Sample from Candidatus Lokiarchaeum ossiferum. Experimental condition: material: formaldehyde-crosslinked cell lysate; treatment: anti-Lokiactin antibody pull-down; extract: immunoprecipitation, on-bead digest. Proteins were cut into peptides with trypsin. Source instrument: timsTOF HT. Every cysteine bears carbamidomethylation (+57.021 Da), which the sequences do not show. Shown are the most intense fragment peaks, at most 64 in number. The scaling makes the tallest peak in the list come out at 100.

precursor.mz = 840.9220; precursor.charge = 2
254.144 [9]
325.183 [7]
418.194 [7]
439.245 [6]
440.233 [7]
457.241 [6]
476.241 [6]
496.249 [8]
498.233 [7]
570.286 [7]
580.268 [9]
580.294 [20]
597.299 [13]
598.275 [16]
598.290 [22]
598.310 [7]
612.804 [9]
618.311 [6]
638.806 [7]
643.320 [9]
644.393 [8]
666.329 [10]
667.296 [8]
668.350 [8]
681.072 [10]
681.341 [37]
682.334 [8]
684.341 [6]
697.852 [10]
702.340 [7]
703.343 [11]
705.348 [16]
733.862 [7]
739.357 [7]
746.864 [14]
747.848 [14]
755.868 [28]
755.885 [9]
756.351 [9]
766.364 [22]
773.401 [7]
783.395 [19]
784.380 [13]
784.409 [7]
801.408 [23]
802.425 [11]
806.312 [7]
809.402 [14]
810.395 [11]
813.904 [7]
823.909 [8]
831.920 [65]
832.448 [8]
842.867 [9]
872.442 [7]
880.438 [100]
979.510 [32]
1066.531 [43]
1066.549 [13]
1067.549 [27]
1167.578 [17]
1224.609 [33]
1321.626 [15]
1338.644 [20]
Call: GITANGTSVAQTGSTTSK
Conf.: confident, 99%
Mods: none
Molecular formula: C67H117N21O29
Theoretical neutral mass: 1679.8326 Da
Bonds covered: 11 of 17
Protein match: Zinc-ribbon domain-containing protein (NEF87_001693, A0ABY6HQ00)
Fragment assignments: 580.294 -> y6, 681.341 -> y7, 809.402 -> y8, 880.438 -> y9, 979.510 -> y10, 1066.531 -> y11, 1167.578 -> y12, 1224.609 -> y13, 612.804 -> y13++, 1338.644 -> y14, 705.348 -> y15++, 755.868 -> y16++, 457.241 -> b5, 702.340 -> b8, 801.408 -> b9, 872.442 -> b10, 1321.626 -> y14-NH3, 746.864 -> y16-H2O++, 325.183 -> b4-H2O, 496.249 -> b6-H2O, 597.299 -> b7-H2O, 598.290 -> b7-NH3, 684.341 -> b8-H2O, 783.395 -> b9-H2O, 784.380 -> b9-NH3, 831.920 -> parent-H2O++